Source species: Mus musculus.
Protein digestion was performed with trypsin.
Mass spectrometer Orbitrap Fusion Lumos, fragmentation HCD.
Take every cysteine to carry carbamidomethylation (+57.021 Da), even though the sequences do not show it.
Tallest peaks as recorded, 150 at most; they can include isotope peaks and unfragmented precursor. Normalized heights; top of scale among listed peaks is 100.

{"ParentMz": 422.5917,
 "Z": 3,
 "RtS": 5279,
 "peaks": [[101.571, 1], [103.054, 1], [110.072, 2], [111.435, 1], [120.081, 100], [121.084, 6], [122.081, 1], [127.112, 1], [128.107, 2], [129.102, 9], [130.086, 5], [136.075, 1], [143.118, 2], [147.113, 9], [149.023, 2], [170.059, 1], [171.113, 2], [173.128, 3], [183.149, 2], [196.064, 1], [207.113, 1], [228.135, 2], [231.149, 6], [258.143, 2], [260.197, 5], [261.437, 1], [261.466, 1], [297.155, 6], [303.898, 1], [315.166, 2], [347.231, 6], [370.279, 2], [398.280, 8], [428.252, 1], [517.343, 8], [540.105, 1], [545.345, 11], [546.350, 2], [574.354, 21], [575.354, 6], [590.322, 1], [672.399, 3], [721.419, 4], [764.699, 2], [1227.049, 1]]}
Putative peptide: KVAVFFGGLSIK
Posterior probability: 0.99
Next best: none in contention
Chemical formula: C62H100N14O14 | Backbone bonds with an ion: 7 of 11 | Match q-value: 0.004 | From protein: Spliceosome RNA helicase Ddx39b (Ddx39b, Q9Z1N5) | Organism: Mus musculus
Fragment annotation:
* 120.081 = F immonium
* 574.354 = y6
* 545.345 = b5
* 147.113 = y1
* 129.102 = y1-H2O
* 398.280 = b4
* 517.343 = y5
* 121.084 = F immonium isotope
* 575.354 = y6 isotope
* 347.231 = y3
* 260.197 = y2
* 130.086 = y1-NH3
* 721.419 = y7
* 171.113 = int VA
* 546.350 = b5 isotope
* 370.279 = a4
* 315.166 = int GGLS
* 143.118 = int VA-CO
* 258.143 = int GLS
* 228.135 = int GGL